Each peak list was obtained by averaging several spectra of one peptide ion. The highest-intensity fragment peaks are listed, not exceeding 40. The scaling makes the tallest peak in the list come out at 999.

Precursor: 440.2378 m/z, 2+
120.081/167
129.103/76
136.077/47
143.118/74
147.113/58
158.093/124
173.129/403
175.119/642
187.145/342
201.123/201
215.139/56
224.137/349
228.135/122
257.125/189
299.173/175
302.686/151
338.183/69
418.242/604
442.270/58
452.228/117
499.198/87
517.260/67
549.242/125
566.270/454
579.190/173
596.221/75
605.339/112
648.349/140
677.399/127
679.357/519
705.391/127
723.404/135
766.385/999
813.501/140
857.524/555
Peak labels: 175.119 (y1 +R) | 338.183 (y2 +Y) | 452.228 (y3 +N) | 566.270 (y4 +N) | 679.357 (y5 +I) | 766.385 (y6 +S) | 201.123 (b2 +IS) | 158.093 (y1-NH3) | 549.242 (y4-NH3) | 173.129 (a2) | 228.135 (internal-IN) | 136.077 (immonium Y)
Possible sequences:
#1 ISINNYR	near certain
Formula: C38H62N12O12
Stretches of unproven order: none

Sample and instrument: The origin of the sample is Escherichia coli. Method used for fragmentation: HCD.